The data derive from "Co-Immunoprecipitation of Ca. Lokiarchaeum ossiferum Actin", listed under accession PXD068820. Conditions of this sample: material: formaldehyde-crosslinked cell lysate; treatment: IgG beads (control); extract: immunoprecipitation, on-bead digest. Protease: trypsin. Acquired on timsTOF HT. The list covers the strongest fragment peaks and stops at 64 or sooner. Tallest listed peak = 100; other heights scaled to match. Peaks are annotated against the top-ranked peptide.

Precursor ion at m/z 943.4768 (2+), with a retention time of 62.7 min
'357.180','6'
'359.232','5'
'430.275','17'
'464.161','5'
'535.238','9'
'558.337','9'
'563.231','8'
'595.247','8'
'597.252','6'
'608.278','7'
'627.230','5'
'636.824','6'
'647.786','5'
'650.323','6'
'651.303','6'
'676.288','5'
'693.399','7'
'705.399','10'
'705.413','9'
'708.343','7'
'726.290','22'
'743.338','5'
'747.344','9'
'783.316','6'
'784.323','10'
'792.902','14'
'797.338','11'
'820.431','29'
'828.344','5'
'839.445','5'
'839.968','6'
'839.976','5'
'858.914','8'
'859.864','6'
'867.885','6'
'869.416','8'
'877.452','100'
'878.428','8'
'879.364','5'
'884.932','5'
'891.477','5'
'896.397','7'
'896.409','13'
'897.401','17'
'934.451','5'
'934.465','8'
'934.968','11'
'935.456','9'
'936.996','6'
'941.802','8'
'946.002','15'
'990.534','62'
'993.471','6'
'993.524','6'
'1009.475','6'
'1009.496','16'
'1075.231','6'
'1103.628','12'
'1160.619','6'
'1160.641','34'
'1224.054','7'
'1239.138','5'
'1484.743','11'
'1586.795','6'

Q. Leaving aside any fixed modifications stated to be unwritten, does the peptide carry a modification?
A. Yes, the peptide carries carbamidomethylation on C5.

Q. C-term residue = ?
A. That is arginine (R).

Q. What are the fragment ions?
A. y4 = 430.275, y5 = 558.337, y6 = 705.399, y7 = 820.431, y8 = 877.452, y9 = 990.534, y10 = 1103.628, y11 = 1160.641, y14++ = 792.902, b5 = 563.231, b6 = 726.290, b7 = 783.316, b8 = 896.397, b9 = 1009.475, y16-H2O++ = 884.932, a5 = 535.238, parent-H2O++ = 934.465, parent-NH3++ = 934.968, int AMTC(+57.02) = 464.161

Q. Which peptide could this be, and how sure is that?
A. VAMTC(+57.02)YGLIGDFQALAR
Est. probability: 0.99
Competing matches: -

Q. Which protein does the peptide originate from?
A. proteasome endopeptidase complex (NEF87_002449, A0ABY6HRM8), residues 51 to 67.